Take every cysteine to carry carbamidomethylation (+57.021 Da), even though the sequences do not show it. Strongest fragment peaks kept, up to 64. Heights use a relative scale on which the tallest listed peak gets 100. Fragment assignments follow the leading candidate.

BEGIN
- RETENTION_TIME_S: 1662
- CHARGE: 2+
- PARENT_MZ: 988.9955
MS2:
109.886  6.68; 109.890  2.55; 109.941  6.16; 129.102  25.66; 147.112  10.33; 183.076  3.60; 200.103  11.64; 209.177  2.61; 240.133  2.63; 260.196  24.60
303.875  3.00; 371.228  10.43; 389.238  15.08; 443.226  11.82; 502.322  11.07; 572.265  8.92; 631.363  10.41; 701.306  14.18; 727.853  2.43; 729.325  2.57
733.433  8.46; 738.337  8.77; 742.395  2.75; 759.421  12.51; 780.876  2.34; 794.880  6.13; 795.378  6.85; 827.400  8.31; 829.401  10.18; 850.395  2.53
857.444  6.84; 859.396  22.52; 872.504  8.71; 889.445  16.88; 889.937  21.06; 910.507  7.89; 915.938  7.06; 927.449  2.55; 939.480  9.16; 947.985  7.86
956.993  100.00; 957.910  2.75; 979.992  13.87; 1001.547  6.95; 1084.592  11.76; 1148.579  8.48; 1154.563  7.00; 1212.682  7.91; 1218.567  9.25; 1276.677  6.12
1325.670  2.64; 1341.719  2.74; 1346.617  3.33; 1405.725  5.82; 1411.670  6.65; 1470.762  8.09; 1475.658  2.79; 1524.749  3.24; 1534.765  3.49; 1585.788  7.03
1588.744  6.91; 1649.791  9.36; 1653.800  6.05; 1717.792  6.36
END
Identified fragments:
mz,ion
147.112,y1
260.196,y2
389.238,y3
502.322,y4
631.363,y5
759.421,y6
872.504,y7
1001.547,y8
1148.579,y9
1276.677,y10
1405.725,y11
1534.765,y12
1649.791,y13
889.445,y14^2
200.103,b2
443.226,b4
572.265,b5
701.306,b6
829.401,b7
1218.567,b10
1346.617,b11
1475.658,b12
738.337,b12^2
1588.744,b13
794.880,b13^2
1717.792,b14
859.396,b14^2
915.938,b15^2
129.102,y1-H2O
371.228,y3-H2O
742.395,y6-NH3
1084.592,y9-CH4SO
1212.682,y10-CH4SO
1341.719,y11-CH4SO
1470.762,y12-CH4SO
1585.788,y13-CH4SO
857.444,y14-CH4SO^2
183.076,b2-NH3
1154.563,b10-CH4SO
1411.670,b12-CH4SO
729.325,b12-H2O^2
1524.749,b13-CH4SO
1653.800,b14-CH4SO
850.395,b14-H2O^2
956.993,p-CH4SO^2
979.992,p-H2O^2
795.378,b13^2 M+1
Peptide call: AQKDEEKM(ox)EIQEIQ(deam)LK (confidence 99%)
PTMs: oxidation on M8 and deamidation on Q14
Theoretical neutral mass: 1975.9772 Da
Precursor error: -0.4 ppm
Bonds covered: 14 of 15
Protein match: Tropomyosin alpha-1 chain (TPM1, P09493)
Protein positions: 134-149
Species: Homo sapiens
Measured neutral mass: 1975.976 Da

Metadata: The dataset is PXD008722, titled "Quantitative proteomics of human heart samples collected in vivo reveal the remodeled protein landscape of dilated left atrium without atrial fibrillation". The sample was taken from Homo sapiens. Cleaved with trypsin. Acquisition: HCD on Q Exactive.